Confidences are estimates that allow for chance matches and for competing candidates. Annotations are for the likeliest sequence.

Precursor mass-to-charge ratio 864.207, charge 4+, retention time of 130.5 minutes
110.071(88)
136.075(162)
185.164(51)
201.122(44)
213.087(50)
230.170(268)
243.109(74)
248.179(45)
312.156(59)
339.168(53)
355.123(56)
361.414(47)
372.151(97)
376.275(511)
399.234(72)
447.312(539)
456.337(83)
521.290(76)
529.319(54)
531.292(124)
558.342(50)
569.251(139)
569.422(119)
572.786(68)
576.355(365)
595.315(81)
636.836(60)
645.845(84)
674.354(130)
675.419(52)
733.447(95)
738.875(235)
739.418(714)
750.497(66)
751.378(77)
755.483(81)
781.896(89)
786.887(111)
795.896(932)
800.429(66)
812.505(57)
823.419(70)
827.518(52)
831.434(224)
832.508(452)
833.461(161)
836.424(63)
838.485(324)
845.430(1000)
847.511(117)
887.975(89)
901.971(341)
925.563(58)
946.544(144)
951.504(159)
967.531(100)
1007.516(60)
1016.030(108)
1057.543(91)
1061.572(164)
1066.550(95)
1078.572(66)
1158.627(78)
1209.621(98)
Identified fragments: {"y1": 376.28, "y2": 447.31, "y3": 576.36, "y4": 739.42, "y5": 838.49, "y6": 967.53, "y8": 1209.62, "b3": 399.23, "b7": 833.46, "b8": 946.54, "b9": 1061.57, "b9^2+": 531.29, "b10^2+": 595.32, "b11^2+": 645.85, "b12^2+": 674.35, "b13^2+": 738.88, "b14^2+": 795.90, "b15^2+": 845.43, "b16^2+": 901.97, "b17^2+": 951.50, "b18^2+": 1016.03, "b19^2+": 1066.55, "y3-H2O": 558.34, "b11-H2O^2+": 636.84, "b14-H2O^2+": 786.89, "b15-H2O^2+": 836.42, "b18-NH3^2+": 1007.52, "b19-H2O^2+": 1057.54, "internal-VT": 201.12, "internal-NQ": 243.11, "internal-NQE": 372.15, "imm H": 110.07, "imm Y": 136.08, "tag ion": 230.17}
Peptide: LERPVTHIDQTGENVLVETLNQEVYEAK(tmt) (confidence 99%)
Modifications: a TMT 6/10/11-plex tag on K28
Formula: C148[13C]4H246N39[15N]O51
Matched intensity: 74%
Organism: Felis catus
Precursor neutral mass: 3452.799 Da
Residues whose order the peaks leave open: L1-R3, P4-H7, N21-Q22

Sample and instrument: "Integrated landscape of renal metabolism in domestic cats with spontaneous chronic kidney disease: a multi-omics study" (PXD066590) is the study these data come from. organism=Felis catus. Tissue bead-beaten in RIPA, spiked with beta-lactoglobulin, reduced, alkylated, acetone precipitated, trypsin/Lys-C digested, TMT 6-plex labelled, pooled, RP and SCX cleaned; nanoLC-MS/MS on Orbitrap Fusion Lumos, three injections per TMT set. The digestion used trypsin. The measurements were made on Orbitrap Fusion Lumos.